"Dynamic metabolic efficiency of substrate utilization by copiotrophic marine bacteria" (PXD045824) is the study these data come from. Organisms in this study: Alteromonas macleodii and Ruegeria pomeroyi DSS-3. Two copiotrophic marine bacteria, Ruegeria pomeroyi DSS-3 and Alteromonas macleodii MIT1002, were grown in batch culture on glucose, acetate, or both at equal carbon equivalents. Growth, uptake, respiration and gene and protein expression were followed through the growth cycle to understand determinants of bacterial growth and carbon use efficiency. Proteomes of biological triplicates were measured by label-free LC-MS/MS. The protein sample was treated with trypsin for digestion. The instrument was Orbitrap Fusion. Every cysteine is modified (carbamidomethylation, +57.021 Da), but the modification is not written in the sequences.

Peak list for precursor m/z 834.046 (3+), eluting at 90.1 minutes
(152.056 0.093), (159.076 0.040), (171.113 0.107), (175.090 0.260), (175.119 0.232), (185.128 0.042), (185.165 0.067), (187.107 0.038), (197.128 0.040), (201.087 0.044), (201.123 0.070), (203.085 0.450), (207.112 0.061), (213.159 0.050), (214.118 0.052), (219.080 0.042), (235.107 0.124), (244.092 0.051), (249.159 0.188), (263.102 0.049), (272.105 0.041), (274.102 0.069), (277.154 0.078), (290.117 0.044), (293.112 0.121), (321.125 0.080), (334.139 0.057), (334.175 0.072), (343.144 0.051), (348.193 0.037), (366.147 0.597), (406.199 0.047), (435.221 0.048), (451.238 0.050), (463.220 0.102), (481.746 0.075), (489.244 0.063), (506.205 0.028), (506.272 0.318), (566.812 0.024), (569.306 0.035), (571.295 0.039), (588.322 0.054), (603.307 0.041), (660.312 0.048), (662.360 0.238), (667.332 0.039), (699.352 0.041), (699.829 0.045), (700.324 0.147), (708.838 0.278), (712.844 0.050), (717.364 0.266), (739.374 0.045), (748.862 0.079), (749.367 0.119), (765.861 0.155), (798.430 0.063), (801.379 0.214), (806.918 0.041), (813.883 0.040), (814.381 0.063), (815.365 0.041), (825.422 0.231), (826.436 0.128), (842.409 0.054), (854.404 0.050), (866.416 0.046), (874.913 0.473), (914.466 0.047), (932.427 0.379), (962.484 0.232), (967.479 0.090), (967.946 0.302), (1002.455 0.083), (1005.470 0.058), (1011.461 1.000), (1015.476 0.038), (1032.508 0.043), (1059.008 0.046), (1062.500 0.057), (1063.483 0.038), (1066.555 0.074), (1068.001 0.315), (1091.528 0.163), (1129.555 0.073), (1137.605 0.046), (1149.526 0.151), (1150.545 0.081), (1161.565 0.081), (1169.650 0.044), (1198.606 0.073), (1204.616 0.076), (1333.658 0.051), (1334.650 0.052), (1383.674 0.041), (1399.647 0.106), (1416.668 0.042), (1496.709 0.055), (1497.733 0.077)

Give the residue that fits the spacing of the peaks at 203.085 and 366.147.
Difference 163.062, in line with tyrosine (Y) (residue mass 163.063).

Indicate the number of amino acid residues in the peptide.
It has 23 residues.

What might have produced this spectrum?
MAYLSADFANPTGETVDEAGRER
Confidence: 0.90
Could also be: none close

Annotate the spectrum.
159.076 SA internal; 175.090 a_2; 175.119 y_1; 201.087 EA internal; 201.123 LS internal; 203.085 b_2; 207.112 AY-CO internal; 235.107 AY internal; 249.159 YL-CO internal; 263.102 DF internal; 274.102 SAD internal; 277.154 YL internal; 334.139 ADF internal; 348.193 AYL internal; 366.147 b_3; 435.221 AYLS internal; 571.295 y_5-NH3; 588.322 y_5; 660.312 y_12²⁺; 699.352 y_6-H2O; 699.829 y_13-H2O²⁺; 708.838 y_13²⁺; 717.364 y_6; 765.861 y_14²⁺; 801.379 y_15²⁺; 814.381 y_7-H2O; 815.365 y_7-NH3; 874.913 y_16²⁺; 932.427 y_17²⁺; 967.946 y_18²⁺; 1002.455 y_19-H2O²⁺; 1011.461 y_19²⁺; 1015.476 y_9-NH3; 1032.508 y_9; 1068.001 y_20²⁺; 1149.526 y_21²⁺; 1399.647 y_13-NH3; 1416.668 y_13